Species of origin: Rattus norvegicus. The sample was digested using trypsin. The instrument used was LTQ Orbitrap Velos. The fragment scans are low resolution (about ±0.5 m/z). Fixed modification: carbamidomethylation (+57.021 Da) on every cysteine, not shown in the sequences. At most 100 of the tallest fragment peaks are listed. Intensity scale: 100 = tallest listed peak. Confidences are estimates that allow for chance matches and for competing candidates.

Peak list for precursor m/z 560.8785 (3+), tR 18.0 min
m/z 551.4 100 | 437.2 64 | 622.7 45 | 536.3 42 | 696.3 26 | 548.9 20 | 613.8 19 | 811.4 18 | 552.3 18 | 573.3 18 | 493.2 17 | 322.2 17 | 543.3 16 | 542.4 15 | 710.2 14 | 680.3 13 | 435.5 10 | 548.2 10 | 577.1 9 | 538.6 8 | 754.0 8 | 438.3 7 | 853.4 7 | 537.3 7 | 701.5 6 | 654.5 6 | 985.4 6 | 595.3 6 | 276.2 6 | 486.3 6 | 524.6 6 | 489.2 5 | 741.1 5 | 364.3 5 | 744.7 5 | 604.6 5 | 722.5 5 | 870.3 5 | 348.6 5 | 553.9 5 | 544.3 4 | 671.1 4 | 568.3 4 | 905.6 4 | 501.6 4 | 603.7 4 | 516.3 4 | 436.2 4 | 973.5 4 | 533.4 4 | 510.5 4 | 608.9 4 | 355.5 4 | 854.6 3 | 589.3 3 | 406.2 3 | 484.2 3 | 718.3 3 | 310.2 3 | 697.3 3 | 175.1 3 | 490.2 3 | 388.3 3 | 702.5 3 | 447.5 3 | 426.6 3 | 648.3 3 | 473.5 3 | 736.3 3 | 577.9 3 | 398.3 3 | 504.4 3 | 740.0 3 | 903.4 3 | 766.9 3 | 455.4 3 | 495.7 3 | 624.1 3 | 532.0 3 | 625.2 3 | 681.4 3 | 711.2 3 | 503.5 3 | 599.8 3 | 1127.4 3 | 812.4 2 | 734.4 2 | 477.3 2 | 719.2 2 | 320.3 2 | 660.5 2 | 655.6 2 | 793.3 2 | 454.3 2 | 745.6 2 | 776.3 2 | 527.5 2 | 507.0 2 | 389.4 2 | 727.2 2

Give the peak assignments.
175.1 (y1), 322.2 (y2), 437.2 (y3), 536.3 (y4), 696.3 (y5), 811.4 (y6), 406.2 (y6++), 320.3 (b2), 595.3 (b4), 710.2 (b5), 870.3 (b6), 435.5 (b6++), 985.4 (b7), 493.2 (b7++), 573.3 (b8++), 622.7 (b9++), 680.3 (b10++), 613.8 (b9-H2O++), 438.3 (y3 iso1), 537.3 (y4 iso1), 697.3 (y5 iso1), 711.2 (b5 iso1), 812.4 (y6 iso1)

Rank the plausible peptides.
RYDCDCDCVDFR, probability 99%

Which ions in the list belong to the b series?
b2, b4, b5, b6, b7, b8, b9 and b10.